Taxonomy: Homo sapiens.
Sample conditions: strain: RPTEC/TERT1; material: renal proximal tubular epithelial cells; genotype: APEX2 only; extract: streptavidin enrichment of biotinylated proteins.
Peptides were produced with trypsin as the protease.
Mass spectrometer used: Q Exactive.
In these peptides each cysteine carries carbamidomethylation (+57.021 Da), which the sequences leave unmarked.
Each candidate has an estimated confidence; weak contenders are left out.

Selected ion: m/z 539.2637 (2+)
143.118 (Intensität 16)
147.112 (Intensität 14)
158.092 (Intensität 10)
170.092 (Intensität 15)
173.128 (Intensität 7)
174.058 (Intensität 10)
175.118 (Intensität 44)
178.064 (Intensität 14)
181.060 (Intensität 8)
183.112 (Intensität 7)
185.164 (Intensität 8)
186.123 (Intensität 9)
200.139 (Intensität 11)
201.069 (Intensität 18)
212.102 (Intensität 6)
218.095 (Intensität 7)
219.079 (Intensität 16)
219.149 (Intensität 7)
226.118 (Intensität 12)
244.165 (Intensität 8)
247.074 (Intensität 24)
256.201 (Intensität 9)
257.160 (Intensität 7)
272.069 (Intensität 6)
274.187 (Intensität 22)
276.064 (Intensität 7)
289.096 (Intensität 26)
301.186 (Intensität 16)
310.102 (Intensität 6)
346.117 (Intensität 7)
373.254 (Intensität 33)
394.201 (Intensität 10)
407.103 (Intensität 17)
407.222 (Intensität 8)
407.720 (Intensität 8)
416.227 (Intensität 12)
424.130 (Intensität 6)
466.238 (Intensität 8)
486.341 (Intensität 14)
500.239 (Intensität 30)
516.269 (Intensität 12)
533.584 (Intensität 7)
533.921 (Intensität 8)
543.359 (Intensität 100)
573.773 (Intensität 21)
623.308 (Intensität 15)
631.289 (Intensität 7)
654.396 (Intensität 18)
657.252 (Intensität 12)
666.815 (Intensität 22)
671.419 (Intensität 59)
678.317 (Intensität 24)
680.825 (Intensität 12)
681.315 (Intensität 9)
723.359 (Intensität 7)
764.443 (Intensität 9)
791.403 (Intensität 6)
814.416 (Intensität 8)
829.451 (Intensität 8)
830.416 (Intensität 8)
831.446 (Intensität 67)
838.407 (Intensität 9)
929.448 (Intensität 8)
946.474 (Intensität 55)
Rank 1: MDCQGLVVR (99%)
Monoisotopic mass: 1076.5107 Da
Share of listed intensity explained: 54%
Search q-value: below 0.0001
From protein: SH3 domain-binding protein 4 (SH3BP4, Q9P0V3)
Order taken from the database: none
Annotation:
158.09	y1-NH3
175.12	y1
219.08	a2
247.07	b2
257.16	y2-NH3
274.19	y2
276.06	internal DC
289.10	internal CQ
346.12	internal CQG
373.25	y3
407.10	b3
416.23	y7++
486.34	y4
543.36	y5
654.40	y6-NH3
671.42	y6
814.42	y7-NH3
831.45	y7
929.45	y8-NH3
946.47	y8